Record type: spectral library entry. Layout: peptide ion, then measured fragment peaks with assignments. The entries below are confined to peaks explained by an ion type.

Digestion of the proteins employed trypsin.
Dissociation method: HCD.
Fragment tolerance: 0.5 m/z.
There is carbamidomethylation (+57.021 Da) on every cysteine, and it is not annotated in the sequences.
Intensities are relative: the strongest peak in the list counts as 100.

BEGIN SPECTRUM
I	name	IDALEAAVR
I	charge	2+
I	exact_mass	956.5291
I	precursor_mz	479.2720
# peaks
[175.2 42] y1
[201.2 56] a2
[229.2 94] b2
[257.2 16] y2-NH3
[300.3 87] b3
[345.2 16] y3
[413.3 11] b4
[416.4 75] y4
[417.2 23] y4 iso1
[422.9 17] y8^2+
[545.4 100] y5
[658.5 30] y6
[659.4 16] y6 iso1
[729.5 65] y7
[844.6 98] y8
[845.8 18] y8 iso1
END SPECTRUM
ID confidence: 99%

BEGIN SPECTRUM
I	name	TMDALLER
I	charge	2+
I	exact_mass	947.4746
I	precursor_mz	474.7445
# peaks
[157.2 78] y1-H2O
[175.3 20] y1
[205.2 52] a2
[233.1 11] b2
[287.2 11] y2-NH3
[304.2 8] y2
[417.3 9] y3
[530.4 15] y4
[601.5 34] y5
[602.6 8] y5 iso1
[716.5 100] y6
[717.5 29] y6 iso1
[847.6 13] y7
END SPECTRUM
ID confidence: 99%

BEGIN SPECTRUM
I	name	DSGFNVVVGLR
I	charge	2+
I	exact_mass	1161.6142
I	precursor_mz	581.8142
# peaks
[120.1 84] F immonium
[175.1 50] a2 or y1
[185.2 52] b2-H2O
[203.2 23] b2
[242.1 44] b3-H2O
[345.4 22] y3
[444.4 53] y4
[543.5 88] y5
[620.4 16] b6
[642.6 23] y6
[756.7 100] y7
END SPECTRUM
ID confidence: 99%

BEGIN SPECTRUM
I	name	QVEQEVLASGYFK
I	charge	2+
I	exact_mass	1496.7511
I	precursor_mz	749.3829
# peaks
[200.2 100] a2
[228.3 89] b2
[294.3 57] y2
[357.4 44] b3
[597.3 31] b5-NH3
[601.5 63] y5
[672.5 39] y6
[785.6 50] y7
[1141.8 27] y10
END SPECTRUM
ID confidence: 98%

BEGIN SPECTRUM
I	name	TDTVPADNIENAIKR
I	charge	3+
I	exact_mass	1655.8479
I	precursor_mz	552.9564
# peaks
[175.2 57] y1
[217.2 40] b2
[318.2 35] b3
[536.7 33] y9^2+
[572.5 35] y10^2+
[620.8 100] y11^2+
[730.5 34] y6
[843.5 28] y7
END SPECTRUM
ID confidence: 99%